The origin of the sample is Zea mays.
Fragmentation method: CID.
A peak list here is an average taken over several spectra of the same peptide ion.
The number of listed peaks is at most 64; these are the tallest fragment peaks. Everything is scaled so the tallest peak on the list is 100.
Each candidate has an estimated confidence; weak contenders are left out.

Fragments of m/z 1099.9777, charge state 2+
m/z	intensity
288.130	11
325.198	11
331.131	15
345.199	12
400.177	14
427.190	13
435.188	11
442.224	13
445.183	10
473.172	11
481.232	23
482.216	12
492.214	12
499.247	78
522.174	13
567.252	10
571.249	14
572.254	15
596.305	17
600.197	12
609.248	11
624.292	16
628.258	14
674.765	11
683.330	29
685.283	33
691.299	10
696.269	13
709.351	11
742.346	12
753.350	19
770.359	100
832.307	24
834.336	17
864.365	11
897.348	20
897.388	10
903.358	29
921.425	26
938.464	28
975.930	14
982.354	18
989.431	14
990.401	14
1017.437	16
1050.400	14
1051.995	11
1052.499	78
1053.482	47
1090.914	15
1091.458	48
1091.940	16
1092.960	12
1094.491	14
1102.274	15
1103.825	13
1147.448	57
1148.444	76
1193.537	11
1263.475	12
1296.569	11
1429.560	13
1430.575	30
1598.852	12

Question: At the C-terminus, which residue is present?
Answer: The residue is phenylalanine (F).

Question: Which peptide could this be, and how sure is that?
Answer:
- VAEQAPSSPANPM(+15.99)AM(+15.99)GGGSGFGF	0.99

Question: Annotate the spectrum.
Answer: 770.359 [b(8)] | 499.247 [b(5)] | 1052.499 [b(11)] | 1148.444 [y(12)+i] | 1147.448 [y(12)] | 1091.458 [parent-17(2+)] | 685.283 [y(8)] | 683.330 [b(7)] | 903.358 [y(10)] | 938.464 [b(10)] | 921.425 [b(10)-17] | 832.307 [y(9)] | 481.232 [b(5)-18] | 753.350 [b(8)-17] | 596.305 [b(6)] | 628.258 [y(7)] | 1050.400 [y(11)] | 400.177 [internal AEQA] | 571.249 [y(6)] | 1429.560 [y(15)] | 427.190 [y(4)] | 482.216 [b(5)-17] | 1296.569 [b(13)]

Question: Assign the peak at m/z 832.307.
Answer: The annotation at m/z 832.307 is y(9), which stands for the last 9 residues (MGGGSGFGF), charge 1+.

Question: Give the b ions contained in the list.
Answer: b5, b6, b7, b8, b10, b11 and b13.

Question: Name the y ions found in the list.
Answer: y4, y6, y7, y8, y9, y10, y11, y12 and y15.

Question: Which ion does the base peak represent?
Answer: m/z: 770.359 | Ion: b(8) | Description: the first 8 residues (VAEQAPSS), charge 1+